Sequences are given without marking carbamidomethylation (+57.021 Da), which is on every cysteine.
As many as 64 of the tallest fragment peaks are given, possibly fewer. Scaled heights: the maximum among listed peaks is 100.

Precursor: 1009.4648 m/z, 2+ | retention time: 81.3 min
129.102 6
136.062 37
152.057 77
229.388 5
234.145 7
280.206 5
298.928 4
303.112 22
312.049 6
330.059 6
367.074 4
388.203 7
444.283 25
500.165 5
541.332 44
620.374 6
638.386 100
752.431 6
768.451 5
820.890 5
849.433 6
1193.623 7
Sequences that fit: {"MGNLQNS[Phospho]PVNMNPPPLSK": "highly likely, 90%"}
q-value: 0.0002
Protein: Nuclear receptor coactivator 2 (NCOA2, Q15596)
Location: 559-576
Order not shown by the fragments: M1-N3, L4-S7, P8-M11, P15-L16, S17-K18
Explained peaks: y2 +SK at 234.145; y4 +PL at 444.283; y5 +P at 541.332; y6 +P at 638.386; y7 +N at 752.431; y11 at 1193.623; b3 +MGN at 303.112; y1-18 at 129.102; y6-18 at 620.374

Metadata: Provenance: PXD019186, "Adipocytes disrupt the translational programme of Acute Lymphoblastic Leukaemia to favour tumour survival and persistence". Sample source (organism): Homo sapiens. Sample conditions: strain: Nalm-6; material: leukaemia cells isolated from co-culture; health: acute lymphoblastic leukaemia; medium: RPMI 1640 with 10% FBS; extract: phosphopeptides (TiO2 enrichment). Digestion: trypsin. MS used: Q Exactive.